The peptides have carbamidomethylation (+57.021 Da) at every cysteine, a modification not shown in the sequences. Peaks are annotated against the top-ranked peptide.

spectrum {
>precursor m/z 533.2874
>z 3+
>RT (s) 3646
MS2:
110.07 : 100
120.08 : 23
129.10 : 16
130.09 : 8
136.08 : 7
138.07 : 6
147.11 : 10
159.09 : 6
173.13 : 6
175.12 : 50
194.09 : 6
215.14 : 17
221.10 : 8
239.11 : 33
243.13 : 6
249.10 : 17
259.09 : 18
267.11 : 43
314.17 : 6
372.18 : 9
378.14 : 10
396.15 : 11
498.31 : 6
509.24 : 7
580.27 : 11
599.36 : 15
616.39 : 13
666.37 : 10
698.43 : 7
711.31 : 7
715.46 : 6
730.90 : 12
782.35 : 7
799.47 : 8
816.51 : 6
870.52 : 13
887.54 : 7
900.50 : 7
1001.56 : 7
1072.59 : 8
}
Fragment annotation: 110.07 = imm H, 175.12 = y1, 267.11 = b2, 239.11 = a2, 259.09 = internal-EE, 215.14 = internal-EI-CO, 249.10 = b2-H2O, 599.36 = y5-NH3, 616.39 = y5, 870.52 = y8-NH3, 730.90 = y13++, 580.27 = b5, 396.15 = b3, 378.14 = b3-H2O, 666.37 = y12++, 372.18 = internal-EEI, 799.47 = y7-NH3, 1072.59 = y10-NH3, 711.31 = b6, 1001.56 = y9-NH3, 887.54 = y8, 509.24 = b4, 782.35 = b7, 698.43 = y6-NH3, 816.51 = y7, 243.13 = internal-EI, 715.46 = y6, 498.31 = y4-NH3, 314.17 = internal-EIA
Possible peptides: {"HEEIAMATVTALRR": 0.99}
Modified residues: none; Theoretical neutral mass: 1596.8406 Da; Error: -0.1 ppm; Cleavages seen: 10 of 13; Taxon: Homo sapiens; Observed mass: 1596.840 Da; Order not fixed by the main ion series: T10-R13

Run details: Sample from Homo sapiens. The sample: clinical group: histologically normal; time: adult; material: rectum; extract: basic reversed-phase peptide fractionation; method: basic reversed-phase fractionation, LTQ Orbitrap Elite; fraction: 01. The method of fragmentation was HCD.